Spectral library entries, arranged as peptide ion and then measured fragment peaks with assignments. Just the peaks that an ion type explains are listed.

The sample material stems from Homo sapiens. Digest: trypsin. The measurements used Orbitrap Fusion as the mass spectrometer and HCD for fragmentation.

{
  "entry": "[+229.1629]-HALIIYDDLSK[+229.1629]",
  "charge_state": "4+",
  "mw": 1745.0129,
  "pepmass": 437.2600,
  "mz_values": [136.075,184.118,199.180,201.123,219.637,223.153,227.176,230.170,251.101,276.178,279.097,332.720,339.234,367.228,376.275,394.121,410.272,445.296,463.306,551.349,558.379,636.437,664.428,673.404,777.512,788.435,951.493,952.483],
  "intensity_values": [1.000,0.079,0.165,0.056,0.070,0.060,0.054,0.470,0.085,0.097,0.106,0.126,0.077,0.394,0.346,0.086,0.086,0.081,0.736,0.727,0.169,0.061,0.440,0.123,0.095,0.107,0.058,0.050],
  "ann": ["Imm-Y","b1^2+","int LI-CO","int LS","b2^2+","y2-H2O^2+","int LI","cleaved tag","int YD-CO","b3^2+","int YD","b4^2+","a1","b1","y1","int YDD","a2","y2-H2O","y2","b3","y3-H2O","a4","b4","y4-H2O","b5","y5-H2O","y6-H2O","y6-NH3"]
}
Confidence in the match: 0.99

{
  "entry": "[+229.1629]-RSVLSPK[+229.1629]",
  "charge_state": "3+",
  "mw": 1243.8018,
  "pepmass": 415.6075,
  "mz_values": [193.638,230.170,237.165,286.690,343.231,376.275,386.747,409.607,456.276,473.328,555.344,560.360,572.371,668.427,755.466,772.488],
  "intensity_values": [0.183,0.712,0.405,0.177,0.077,0.820,0.115,0.102,0.164,1.000,0.623,0.280,0.081,0.202,0.109,0.125],
  "ann": ["b1^2+","cleaved tag","y2^2+","b3^2+","b4^2+","y1","b5^2+","parent-H2O^3+","b2-NH3","y2","b3-NH3","y3","b3","b4-NH3","b5-NH3","b5"]
}
Confidence in the match: 0.99

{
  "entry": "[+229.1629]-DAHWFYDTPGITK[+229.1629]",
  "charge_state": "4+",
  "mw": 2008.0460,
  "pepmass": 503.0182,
  "mz_values": [120.080,136.075,155.081,159.091,199.107,230.169,277.149,370.189,376.274,416.236,443.724,477.322,553.291,582.767,624.286,647.429,739.377],
  "intensity_values": [0.297,0.181,0.156,0.815,0.275,0.579,0.141,0.502,1.000,0.229,0.281,0.941,0.840,0.322,0.100,0.138,0.142],
  "ann": ["Imm-F","Imm-Y","int PG","Imm-W","int TP","cleaved tag","b3^2+","b4^2+","y1","b2","b5^2+","y2","b3","b7^2+","b8-H2O^2+","y4","b4"]
}
Confidence in the match: 0.99

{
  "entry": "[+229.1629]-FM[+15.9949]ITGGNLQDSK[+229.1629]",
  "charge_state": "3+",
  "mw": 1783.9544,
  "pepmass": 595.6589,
  "mz_values": [230.170,344.694,349.243,376.275,377.236,460.272,463.306,524.273,578.333,609.362,637.354,689.370,706.390,738.402,788.448,795.418,852.450,902.495,966.493],
  "intensity_values": [0.978,0.163,0.121,1.000,0.203,0.176,0.892,0.474,0.966,0.125,0.316,0.353,0.467,0.237,0.181,0.126,0.255,0.412,0.504],
  "ann": ["cleaved tag","y4-H2O^2+","a1","y1","b1","b2-CH4SO","y2","b2","y3","a3","b3","y4-NH3","y4","b4","b6-CH4SO","b5","b6","b7-CH4SO","b7"]
}
Confidence in the match: 0.99

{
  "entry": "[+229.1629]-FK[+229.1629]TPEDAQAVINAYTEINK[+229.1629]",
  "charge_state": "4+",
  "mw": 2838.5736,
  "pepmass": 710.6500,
  "mz_values": [136.075,158.092,186.088,203.102,228.135,230.170,231.098,299.171,376.275,418.277,473.289,490.318,531.322,588.837,603.402,615.347,624.353,688.384,723.902,732.445,773.437,816.462,829.975,833.495,886.997,922.519,996.559],
  "intensity_values": [0.263,0.038,0.036,0.034,0.041,0.244,0.053,0.032,0.164,0.048,0.029,0.431,0.061,0.349,0.225,0.118,0.123,0.597,1.000,0.134,0.463,0.028,0.099,0.155,0.093,0.040,0.043],
  "ann": ["Imm-Y","int NA-CO","int NA","int TE-CO","int IN","cleaved tag","int TE","int QAV","y1","b3^2+","y2-NH3","y2","b5^2+","b6^2+","y3","b7-H2O^2+","b7^2+","b8^2+","b9^2+","y4","b10^2+","y5-NH3","b11^2+","y5","b12^2+","b13^2+","y6"]
}
Confidence in the match: 0.99